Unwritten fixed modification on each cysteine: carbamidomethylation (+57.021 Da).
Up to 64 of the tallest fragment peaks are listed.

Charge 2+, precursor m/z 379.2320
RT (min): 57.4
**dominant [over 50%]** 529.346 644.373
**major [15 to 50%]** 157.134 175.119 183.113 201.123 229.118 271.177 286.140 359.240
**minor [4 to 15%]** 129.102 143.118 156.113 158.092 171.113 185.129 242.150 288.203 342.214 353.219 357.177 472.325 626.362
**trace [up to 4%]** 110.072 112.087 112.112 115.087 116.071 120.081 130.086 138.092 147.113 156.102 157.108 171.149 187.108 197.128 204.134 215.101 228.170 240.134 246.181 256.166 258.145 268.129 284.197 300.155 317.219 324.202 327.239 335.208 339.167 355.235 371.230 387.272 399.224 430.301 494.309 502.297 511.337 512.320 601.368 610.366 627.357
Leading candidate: LGVEALR
Assignment confidence: more likely than not
Observed mass: 756.449 Da
Peak annotations: 112.087 -> immonium R-17, 143.118 -> a2, 157.108 -> y1-18, 158.092 -> y1-17, 171.113 -> b2, 175.119 -> y1, 268.129 -> internal GVE-18, 271.177 -> y2-17, 286.140 -> internal GVE, 288.203 -> y2, 300.155 -> internal VEA, 342.214 -> y3-17, 357.177 -> internal GVEA, 359.240 -> y3, 371.230 -> a4, 399.224 -> b4, 626.362 -> y6-18, 644.373 -> y6

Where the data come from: This sample is of Arabidopsis thaliana origin. The proteins underwent trypsin digestion. Spectra were acquired by HCD fragmentation; the instrument was Q Exactive Plus.